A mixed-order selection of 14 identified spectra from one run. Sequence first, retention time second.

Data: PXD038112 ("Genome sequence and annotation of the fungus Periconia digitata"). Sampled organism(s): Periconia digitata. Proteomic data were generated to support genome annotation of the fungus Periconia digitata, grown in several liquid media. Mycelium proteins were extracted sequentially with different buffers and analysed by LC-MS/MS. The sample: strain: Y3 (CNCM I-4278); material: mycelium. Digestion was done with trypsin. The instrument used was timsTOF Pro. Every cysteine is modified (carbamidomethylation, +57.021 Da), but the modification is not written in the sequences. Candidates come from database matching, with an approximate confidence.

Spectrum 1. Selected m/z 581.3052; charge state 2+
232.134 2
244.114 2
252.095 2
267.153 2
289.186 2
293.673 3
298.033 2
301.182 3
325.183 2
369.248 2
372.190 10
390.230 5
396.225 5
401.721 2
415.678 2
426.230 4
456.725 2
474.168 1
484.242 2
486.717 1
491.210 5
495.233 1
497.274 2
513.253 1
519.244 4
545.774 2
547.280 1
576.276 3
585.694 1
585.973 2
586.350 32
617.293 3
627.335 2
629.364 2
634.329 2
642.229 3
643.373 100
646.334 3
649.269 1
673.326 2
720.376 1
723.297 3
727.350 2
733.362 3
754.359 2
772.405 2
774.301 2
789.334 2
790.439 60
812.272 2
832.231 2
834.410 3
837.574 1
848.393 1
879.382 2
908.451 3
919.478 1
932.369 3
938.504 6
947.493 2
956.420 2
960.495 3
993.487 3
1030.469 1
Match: [-17.0265]-QIFFGPVTAAK
P(correct): 0.90
Fragment matches:
mz,ion
289.186,y3
372.190,b3
390.230,y4
576.276,b5
586.350,y6
643.373,y7
673.326,b6
772.405,b7
790.439,y8
919.478,y9-18
RT (min): 39.0

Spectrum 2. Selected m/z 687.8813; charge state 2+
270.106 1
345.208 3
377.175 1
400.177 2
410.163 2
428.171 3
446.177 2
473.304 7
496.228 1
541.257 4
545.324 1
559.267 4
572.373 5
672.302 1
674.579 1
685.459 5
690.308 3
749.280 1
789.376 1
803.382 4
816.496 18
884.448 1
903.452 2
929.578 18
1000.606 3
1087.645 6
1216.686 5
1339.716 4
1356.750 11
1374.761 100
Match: GTESALMIVKPTK
P(correct): 0.99
Fragment matches:
mz,ion
270.106,b3-18
345.208,y3
428.171,b5-18
446.177,b5
473.304,y4
541.257,b6-18
559.267,b6
572.373,y5
672.302,b7-18
685.459,y6
690.308,b7
803.382,b8
816.496,y7
884.448,b9-18
929.578,y8
1000.606,y9
1087.645,y10
1216.686,y11
1374.761,precursor
RT (min): 20.3

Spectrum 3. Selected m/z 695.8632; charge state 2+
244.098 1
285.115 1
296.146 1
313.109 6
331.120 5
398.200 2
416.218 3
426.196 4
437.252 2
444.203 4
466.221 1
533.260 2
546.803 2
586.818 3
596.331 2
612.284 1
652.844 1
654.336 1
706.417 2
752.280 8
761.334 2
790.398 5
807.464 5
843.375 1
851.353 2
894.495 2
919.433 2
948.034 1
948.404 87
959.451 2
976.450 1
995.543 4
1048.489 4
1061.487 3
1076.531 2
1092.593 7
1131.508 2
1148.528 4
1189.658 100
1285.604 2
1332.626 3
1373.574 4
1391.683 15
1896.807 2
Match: SNPPTSTGIVYVR
P(correct): 0.99
Fragment matches:
mz,ion
546.803,y10^2
586.818,y11-17^2
706.417,y6
807.464,y7
894.495,y8
995.543,y9
1092.593,y10
Looks chimeric with: ENSLPVDSDEMR, charge 2, m/z 696.31; its peaks: b3 331.120, b4 444.203, y6 752.280, y7 851.353, y8 948.404, y9 1061.487
RT (min): 20.6

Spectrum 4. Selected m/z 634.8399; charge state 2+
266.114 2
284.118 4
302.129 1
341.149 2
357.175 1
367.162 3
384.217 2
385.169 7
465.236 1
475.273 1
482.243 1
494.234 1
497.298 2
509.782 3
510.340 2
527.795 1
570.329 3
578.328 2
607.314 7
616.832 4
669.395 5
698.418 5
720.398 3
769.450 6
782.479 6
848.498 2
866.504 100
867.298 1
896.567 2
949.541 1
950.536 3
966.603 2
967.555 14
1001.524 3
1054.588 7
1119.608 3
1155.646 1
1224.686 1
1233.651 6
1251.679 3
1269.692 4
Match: [+42.0106]-ATSTPATSHLLK
P(correct): 0.99
Fragment matches:
mz,ion
302.129,b3
357.175,internal STPA
385.169,b4-18
475.273,y9-18^2
494.234,internal PATSH
510.340,y4
527.795,y10^2
578.328,y11^2
607.314,internal PATSHL
698.418,y6
769.450,y7
848.498,y8-18
866.504,y8
949.541,y9-18
950.536,y9-17
967.555,y9
1054.588,y10
1155.646,y11
RT (min): 19.8

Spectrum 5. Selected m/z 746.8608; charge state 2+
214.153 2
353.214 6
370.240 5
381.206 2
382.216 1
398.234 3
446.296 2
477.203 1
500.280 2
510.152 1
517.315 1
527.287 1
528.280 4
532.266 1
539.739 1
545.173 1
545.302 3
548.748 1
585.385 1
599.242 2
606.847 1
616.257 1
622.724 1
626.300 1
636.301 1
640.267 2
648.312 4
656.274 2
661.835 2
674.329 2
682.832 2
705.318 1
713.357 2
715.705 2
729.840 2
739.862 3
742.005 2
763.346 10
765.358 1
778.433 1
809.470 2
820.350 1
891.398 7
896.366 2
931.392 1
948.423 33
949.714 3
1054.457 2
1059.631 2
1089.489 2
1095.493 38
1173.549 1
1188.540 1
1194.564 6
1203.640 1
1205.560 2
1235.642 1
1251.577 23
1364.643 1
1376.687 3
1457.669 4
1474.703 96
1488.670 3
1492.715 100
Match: QIGVFGQDEDVTGK
P(correct): 0.99
Fragment matches:
mz,ion
214.153,a2
370.240,a4
381.206,b4-17
398.234,b4
527.287,b5-18
528.280,b5-17
539.739,y10-17^2
545.302,b5
626.300,y12^2
648.312,y6
674.329,y13-17^2
682.832,y13^2
713.357,b7-17
763.346,y7
891.398,y8
931.392,y9-17
948.423,y9
1089.489,b10
1095.493,y10
1188.540,b11
1194.564,y11
1251.577,y12
1364.643,y13
1492.715,precursor
RT (min): 26.2

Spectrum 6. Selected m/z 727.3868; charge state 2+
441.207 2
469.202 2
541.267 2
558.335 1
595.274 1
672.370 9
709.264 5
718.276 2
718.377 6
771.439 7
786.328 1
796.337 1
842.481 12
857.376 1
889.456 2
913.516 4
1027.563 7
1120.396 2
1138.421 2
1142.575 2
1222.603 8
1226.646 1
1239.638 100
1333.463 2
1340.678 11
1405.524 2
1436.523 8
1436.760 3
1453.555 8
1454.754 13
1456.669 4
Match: LTPDNAAVNNGVLR
P(correct): 0.99
Fragment matches:
mz,ion
469.202,internal PDNAA
541.267,b5
558.335,y5
595.274,b6-17
672.370,y6
718.377,precursor-18^2
771.439,y7
842.481,y8
913.516,y9
1027.563,y10
1142.575,y11
1222.603,y12-17
1239.638,y12
1340.678,y13
RT (min): 21.1

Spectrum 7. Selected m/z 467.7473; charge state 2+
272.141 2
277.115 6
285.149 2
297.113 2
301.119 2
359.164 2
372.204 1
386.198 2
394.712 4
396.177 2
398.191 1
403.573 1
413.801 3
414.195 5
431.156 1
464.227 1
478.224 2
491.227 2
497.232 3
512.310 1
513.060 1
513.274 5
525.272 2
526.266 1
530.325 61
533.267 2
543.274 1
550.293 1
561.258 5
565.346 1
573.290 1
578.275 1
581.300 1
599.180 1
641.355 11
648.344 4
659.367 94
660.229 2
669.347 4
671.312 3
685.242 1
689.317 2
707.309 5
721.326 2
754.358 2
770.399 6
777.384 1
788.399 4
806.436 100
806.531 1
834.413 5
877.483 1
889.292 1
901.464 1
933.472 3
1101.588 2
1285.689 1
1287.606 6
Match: GAFEGNLVK
P(correct): 0.99
Fragment matches:
mz,ion
277.115,internal FE
394.712,y7-18^2
414.195,internal EGNL
530.325,y5
641.355,y6-18
659.367,y6
671.312,b7-18
689.317,b7
788.399,b8
806.436,y7
877.483,y8
RT (min): 17.2

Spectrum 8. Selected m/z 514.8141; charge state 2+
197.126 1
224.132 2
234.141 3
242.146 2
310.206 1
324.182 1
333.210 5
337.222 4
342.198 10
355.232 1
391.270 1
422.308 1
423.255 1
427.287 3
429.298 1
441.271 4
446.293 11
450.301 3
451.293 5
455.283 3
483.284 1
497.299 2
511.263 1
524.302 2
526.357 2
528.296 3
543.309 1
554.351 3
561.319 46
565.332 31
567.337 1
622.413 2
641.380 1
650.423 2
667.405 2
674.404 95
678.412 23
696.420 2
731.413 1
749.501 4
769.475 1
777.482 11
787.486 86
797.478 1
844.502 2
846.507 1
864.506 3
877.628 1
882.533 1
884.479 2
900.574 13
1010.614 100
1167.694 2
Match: QLILDIVSK
P(correct): 0.99
Fragment matches:
mz,ion
234.141,y2
242.146,b2
333.210,y3
337.222,b3-18
342.198,internal ILD
355.232,b3
446.293,y4
450.301,b4-18
451.293,b4-17
455.283,internal LILD
543.309,y5-18
561.319,y5
565.332,b5-18
674.404,y6
678.412,b6-18
696.420,b6
769.475,y7-18
777.482,b7-18
787.486,y7
864.506,b8-18
882.533,b8
900.574,y8
RT (min): 32.6

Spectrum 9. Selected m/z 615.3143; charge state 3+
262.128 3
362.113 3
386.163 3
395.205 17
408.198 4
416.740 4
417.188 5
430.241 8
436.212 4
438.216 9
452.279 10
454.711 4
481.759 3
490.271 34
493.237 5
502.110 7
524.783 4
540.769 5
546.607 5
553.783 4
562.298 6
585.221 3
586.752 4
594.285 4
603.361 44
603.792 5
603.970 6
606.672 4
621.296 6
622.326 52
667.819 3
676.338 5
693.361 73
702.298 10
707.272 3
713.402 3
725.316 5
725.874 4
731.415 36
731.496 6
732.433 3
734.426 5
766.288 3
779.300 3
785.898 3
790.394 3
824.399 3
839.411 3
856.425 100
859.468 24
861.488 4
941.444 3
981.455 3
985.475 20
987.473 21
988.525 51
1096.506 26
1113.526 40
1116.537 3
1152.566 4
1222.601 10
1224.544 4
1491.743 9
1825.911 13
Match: AHAPLIQQEYAQVGYR
P(correct): 0.99
Fragment matches:
mz,ion
262.128,b3-18
386.163,internal QQE
395.205,y3
430.241,b8^2
490.271,b5
493.237,y8^2
603.361,b6
621.296,y10^2
622.326,y5
676.338,y6-17
693.361,y6
713.402,b7-18
725.874,y12-17^2
731.415,b7
839.411,y7-17
856.425,y7
859.468,b8
985.475,y8
988.525,b9
1096.506,y9-17
1113.526,y9
1222.601,b11
1224.544,y10-17
RT (min): 22.6

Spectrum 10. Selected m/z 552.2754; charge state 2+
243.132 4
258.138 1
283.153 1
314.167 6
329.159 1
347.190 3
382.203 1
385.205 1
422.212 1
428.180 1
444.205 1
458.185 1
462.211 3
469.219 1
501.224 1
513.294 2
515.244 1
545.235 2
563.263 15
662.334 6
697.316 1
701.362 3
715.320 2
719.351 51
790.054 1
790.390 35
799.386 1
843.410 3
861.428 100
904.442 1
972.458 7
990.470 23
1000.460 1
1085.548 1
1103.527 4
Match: LEAAGVTDAEK
P(correct): 0.99
Fragment matches:
mz,ion
243.132,b2
314.167,b3
347.190,y3
385.205,b4
422.212,y9-18^2
444.205,y4-18
462.211,y4
563.263,y5
662.334,y6
719.351,y7
790.390,y8
843.410,y9-18
861.428,y9
972.458,y10-18
990.470,y10
RT (min): 12.4

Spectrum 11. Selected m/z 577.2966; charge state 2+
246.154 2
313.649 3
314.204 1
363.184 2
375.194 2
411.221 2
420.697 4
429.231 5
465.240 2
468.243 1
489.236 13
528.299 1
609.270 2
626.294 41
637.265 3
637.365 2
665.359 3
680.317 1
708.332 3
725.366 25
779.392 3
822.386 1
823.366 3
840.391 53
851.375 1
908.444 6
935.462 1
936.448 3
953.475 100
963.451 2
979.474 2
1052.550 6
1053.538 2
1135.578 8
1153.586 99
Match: TVLDVHNEAR
P(correct): 0.99
Fragment matches:
mz,ion
246.154,y2
313.649,y5^2
314.204,b3
363.184,y6^2
375.194,y3
411.221,b4-18
420.697,y7^2
429.231,b4
465.240,internal LDVH
489.236,y4
528.299,b5
609.270,y5-17
626.294,y5
637.365,a6
665.359,b6
708.332,y6-17
725.366,y6
779.392,b7
822.386,y7-18
823.366,y7-17
840.391,y7
908.444,b8
935.462,y8-18
936.448,y8-17
953.475,y8
979.474,b9
1052.550,y9
1153.586,precursor
RT (min): 11.2

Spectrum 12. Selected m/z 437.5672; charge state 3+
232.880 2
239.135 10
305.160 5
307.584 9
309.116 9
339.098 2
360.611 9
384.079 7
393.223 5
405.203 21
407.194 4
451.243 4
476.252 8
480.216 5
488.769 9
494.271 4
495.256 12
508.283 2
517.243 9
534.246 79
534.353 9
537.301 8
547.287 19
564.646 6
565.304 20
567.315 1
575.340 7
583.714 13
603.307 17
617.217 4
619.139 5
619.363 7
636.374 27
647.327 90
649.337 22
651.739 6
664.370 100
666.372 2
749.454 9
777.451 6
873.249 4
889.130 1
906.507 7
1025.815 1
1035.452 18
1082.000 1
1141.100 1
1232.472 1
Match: IHAATAVLETER
P(correct): 0.99
Fragment matches:
mz,ion
393.223,b4
405.203,y3
476.252,b5-18
494.271,b5
495.256,y9^2
534.246,y4
547.287,b6-18
565.304,b6
636.374,a7
647.327,y5
664.370,b7
749.454,a8
777.451,b8
906.507,b9
RT (min): 14.1

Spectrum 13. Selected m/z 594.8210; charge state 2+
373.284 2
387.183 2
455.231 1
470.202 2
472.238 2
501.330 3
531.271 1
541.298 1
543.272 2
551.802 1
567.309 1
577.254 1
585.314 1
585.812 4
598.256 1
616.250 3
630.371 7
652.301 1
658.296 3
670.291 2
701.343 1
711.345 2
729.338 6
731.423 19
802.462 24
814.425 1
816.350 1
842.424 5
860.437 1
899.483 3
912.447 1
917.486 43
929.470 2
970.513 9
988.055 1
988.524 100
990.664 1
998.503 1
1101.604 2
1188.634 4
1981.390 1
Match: SIADATEQLIK
P(correct): 0.99
Fragment matches:
mz,ion
373.284,y3
387.183,b4
472.238,internal TEQL
501.330,y4
585.812,precursor-18^2
630.371,y5
670.291,b7-18
731.423,y6
802.462,y7
899.483,y8-18
917.486,y8
970.513,y9-18
988.524,y9
1101.604,y10
1188.634,precursor
RT (min): 29.3

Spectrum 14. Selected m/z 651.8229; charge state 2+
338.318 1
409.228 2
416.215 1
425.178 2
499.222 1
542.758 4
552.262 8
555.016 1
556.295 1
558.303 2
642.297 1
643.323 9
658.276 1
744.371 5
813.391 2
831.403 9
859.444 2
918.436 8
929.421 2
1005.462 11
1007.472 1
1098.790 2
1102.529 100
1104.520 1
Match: SIPSSSTSFPHR
P(correct): 0.99
Fragment matches:
mz,ion
409.228,y3
542.758,y10-18^2
556.295,y4
642.297,b7-18
643.323,y5
744.371,y6
813.391,y7-18
831.403,y7
918.436,y8
1005.462,y9
1102.529,y10
RT (min): 12.4